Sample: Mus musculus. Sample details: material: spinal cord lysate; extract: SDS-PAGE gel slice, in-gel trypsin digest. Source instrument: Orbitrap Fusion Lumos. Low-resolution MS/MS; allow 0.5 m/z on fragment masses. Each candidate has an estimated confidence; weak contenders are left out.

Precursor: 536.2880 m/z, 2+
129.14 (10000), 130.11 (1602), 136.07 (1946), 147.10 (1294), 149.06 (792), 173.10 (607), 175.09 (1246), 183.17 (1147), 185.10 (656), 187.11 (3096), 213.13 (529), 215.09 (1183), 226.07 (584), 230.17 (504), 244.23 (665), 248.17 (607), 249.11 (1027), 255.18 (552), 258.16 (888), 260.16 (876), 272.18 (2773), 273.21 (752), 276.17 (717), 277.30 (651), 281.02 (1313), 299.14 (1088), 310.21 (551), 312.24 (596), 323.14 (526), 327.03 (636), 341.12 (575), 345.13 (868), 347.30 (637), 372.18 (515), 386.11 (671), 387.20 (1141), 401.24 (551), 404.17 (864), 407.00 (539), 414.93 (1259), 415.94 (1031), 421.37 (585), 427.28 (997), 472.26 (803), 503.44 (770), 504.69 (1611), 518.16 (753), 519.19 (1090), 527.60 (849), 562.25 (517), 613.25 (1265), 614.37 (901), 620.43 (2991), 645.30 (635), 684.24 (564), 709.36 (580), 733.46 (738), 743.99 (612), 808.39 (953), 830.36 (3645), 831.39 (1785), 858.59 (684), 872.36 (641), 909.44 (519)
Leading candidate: AK[Acetyl]PLTDQEK
Match confidence: 60%
Close rivals: [Acetyl]-AKPLTDQEK - 35%
Organism: Mus musculus
Assigned peaks (top candidate): 147.10 is y1; 276.17 is y2; 404.17 is y3; 519.19 is y4; 260.16 is y4 2+; 620.43 is y5; 733.46 is y6; 830.36 is y7; 129.14 is y1-H2O; 258.16 is y2-H2O; 386.11 is y3-H2O; 387.20 is y3-NH3; 527.60 is precursor-H2O 2+; 831.39 is y7 iso1